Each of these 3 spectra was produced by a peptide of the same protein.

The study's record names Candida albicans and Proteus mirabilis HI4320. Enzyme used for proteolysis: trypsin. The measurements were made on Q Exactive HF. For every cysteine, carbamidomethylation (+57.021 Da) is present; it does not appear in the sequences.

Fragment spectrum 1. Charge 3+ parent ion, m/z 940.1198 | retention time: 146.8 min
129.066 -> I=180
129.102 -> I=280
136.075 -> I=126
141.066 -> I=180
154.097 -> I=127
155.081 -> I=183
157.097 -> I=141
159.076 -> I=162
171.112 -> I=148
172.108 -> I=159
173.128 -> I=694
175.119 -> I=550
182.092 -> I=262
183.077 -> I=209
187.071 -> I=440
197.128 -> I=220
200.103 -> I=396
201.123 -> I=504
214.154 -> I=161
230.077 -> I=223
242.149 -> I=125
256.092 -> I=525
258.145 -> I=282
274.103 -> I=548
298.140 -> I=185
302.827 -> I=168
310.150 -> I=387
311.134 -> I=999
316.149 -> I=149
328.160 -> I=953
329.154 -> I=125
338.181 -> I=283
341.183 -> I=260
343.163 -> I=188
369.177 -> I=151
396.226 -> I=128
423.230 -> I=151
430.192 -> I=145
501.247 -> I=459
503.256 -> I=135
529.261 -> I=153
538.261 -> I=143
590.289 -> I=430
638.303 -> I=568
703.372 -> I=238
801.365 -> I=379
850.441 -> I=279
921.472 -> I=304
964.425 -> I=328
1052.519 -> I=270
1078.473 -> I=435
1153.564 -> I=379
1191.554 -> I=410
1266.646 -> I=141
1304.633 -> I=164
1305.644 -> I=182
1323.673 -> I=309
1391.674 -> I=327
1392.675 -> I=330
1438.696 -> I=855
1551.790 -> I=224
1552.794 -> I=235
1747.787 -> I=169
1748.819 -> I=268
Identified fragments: y1 +R 175.12, y2 +Y 338.18, y3 +Y 501.25, y4 +H 638.30, y5 +Y 801.37, y6 +Y 964.43, y7 +N 1078.47, y8 +L 1191.55, y9 +L 1304.63, y10 +S 1391.67, b2 +AD 187.07, b3 +S 274.10, b3-H2O 256.09, b4-H2O 369.18, a2 159.08, int SLG 258.15, int DSL-H2O 298.14, int DSL 316.15, int LDN 343.16, int SLDN 430.19, immonium Y 136.08, y9 13C 1305.64, y10 13C 1392.68
Potential peptides:
#1 ADSLGVSLDNVNNQSLLNYYHYYR	0.99
Likely co-fragmented peptide: QAQINGLTMAFISQAER, 2+, precursor 939.48. Ions: b2 200.10, b3 328.16, y4 503.26, y5 590.29, y6 703.37, y7 850.44, y8 921.47, y9 1052.52, y10 1153.56, y11 1266.65, y12 1323.67

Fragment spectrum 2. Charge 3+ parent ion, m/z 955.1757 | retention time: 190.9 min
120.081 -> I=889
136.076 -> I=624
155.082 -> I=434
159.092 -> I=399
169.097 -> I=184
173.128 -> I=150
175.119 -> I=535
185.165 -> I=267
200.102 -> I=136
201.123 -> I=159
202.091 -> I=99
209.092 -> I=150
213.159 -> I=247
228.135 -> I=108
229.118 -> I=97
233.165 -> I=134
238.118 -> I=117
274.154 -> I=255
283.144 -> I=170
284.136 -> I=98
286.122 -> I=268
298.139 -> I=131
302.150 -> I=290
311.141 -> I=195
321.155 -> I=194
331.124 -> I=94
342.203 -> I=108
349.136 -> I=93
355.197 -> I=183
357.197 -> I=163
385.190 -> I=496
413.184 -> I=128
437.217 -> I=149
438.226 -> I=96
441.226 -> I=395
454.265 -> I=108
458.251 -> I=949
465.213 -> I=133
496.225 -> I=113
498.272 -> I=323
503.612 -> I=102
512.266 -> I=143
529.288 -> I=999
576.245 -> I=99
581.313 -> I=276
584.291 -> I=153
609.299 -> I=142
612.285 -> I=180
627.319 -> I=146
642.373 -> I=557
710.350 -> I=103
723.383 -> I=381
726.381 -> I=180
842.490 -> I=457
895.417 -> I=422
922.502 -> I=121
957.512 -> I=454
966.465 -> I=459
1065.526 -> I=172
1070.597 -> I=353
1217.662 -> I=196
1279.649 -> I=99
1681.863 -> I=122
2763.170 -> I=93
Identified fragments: y1 +R 175.12, y3 +PW 458.25, y4 +A 529.29, y5 +L 642.37, y7 +SL 842.49, y8 +D 957.51, y9 +I 1070.60, y10 +F 1217.66, y14 1681.86, b2 +IV 213.16, b3 +E 342.20, b6 +PGM 627.32, b7 +V 726.38, y3-NH3 441.23, y4-NH3 512.27, b6-H2O 609.30, b9-H2O 922.50, a2 185.17, int PG 155.08, int AP 169.10, int SL-CO 173.13, int SL 201.12, int VE 229.12, int FY-CO 283.14, int PGM 286.12, int PGF 302.15, int FY 311.14, int PGMV 385.19, int PGFY 465.21, int PGMVL 498.27, int PGFYF 612.29, immonium F 120.08, immonium Y 136.08, immonium W 159.09
Potential peptides:
#1 IVEPGMVLTIEPGFYFIDSLLAPWR	0.99

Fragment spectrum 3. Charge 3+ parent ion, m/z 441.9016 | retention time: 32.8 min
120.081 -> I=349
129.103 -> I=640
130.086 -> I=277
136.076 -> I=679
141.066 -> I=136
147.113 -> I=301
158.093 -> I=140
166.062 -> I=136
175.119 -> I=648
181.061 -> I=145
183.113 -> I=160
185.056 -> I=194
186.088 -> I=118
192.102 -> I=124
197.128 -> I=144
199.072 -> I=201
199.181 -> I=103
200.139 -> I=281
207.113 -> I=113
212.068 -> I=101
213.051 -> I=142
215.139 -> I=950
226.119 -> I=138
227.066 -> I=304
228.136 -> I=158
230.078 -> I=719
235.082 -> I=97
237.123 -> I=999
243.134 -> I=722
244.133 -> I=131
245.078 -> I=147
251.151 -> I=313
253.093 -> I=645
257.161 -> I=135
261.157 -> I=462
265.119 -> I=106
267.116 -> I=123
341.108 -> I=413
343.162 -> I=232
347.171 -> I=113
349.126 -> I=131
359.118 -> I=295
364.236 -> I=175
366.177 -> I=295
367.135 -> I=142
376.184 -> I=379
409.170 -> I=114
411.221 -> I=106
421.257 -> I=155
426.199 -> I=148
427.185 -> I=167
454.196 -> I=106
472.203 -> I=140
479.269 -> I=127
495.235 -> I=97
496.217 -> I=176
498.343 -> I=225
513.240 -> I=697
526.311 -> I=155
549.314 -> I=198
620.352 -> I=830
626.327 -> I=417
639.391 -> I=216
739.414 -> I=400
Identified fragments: y1 +K 147.11, y2 +N 261.16, y3 +D 376.18, y4 +H 513.24, y5 +I 626.33, y6 +I 739.41, b2 +IE 243.13, b4 +DN 472.20, y1-H2O 129.10, y1-NH3 130.09, y2-NH3 244.13, y4-H2O 495.24, y4-NH3 496.22, b4-H2O 454.20, a2 215.14, int EDN-H2O 341.11, int DNI 343.16, int EDN 359.12, int IIH 364.24, int IHD 366.18, int HDN 367.14
Potential peptides:
#1 IEDNIIIHDNK	0.99

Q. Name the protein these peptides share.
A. Xaa-Pro dipeptidase (pepQ, B4EWE3, Proteus mirabilis).

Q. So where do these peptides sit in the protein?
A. ADSLGVSLDNVNNQSLLNYYHYYR (137-160), IVEPGMVLTIEPGFYFIDSLLAPWR (375-399), IEDNIIIHDNK (423-433).

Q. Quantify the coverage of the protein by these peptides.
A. The protein has 444 residues and they cover 60 of them (14%).